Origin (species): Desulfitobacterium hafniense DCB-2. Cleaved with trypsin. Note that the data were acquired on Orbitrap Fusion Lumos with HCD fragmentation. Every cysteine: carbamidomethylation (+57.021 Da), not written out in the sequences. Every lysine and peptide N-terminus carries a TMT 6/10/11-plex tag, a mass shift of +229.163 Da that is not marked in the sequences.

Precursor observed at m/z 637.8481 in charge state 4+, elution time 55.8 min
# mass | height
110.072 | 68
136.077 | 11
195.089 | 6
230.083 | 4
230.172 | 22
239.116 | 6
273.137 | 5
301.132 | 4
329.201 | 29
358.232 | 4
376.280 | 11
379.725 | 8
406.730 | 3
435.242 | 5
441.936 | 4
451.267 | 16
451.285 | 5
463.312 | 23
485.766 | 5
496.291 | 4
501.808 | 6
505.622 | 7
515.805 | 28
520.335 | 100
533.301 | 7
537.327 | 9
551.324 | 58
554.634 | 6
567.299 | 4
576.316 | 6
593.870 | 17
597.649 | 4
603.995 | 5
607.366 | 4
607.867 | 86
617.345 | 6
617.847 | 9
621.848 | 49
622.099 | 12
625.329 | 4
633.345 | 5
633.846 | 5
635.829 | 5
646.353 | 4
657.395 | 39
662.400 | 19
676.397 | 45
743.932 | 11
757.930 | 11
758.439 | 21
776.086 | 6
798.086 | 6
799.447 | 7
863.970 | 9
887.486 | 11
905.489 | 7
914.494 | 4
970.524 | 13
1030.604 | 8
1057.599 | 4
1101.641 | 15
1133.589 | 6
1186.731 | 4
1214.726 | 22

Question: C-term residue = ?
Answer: Lysine, symbol K.

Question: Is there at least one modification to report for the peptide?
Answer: Yes, the peptide bears oxidation on M10.

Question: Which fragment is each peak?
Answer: 110.072 = immonium H, 136.077 = immonium Y, 195.089 = internal-HG, 230.172 = tag ion, 239.116 = internal-TH, 273.137 = internal-HY-CO, 301.132 = internal-HY, 329.201 = y4++, 358.232 = b1, 376.280 = y1, 379.725 = y5++, 435.242 = y6-H2O++, 451.267 = b8+++, 451.285 = b4++, 463.312 = y2, 505.622 = b9+++, 515.805 = b5++, 520.335 = y3, 551.324 = b6++, 554.634 = b10+++, 597.649 = b11+++, 607.867 = b7++, 621.848 = parent-CH4SO++++, 622.099 = parent-CH4SO++++ iso1, 633.345 = parent-H2O++++, 657.395 = y4, 676.397 = b8++, 757.930 = b9++, 758.439 = y5, 887.486 = y6, 970.524 = y7-CH4SO, 1030.604 = b5, 1101.641 = b6, 1133.589 = y8-CH4SO, 1186.731 = a7, 1214.726 = b7

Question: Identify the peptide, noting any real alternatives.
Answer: QKGEEALHYM[Oxidation]ETHGSK [almost certain, 99%]

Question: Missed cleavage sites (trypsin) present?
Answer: Total missed: 1 (after K2).

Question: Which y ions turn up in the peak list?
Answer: y1, y2, y3, y4, y5 and y6.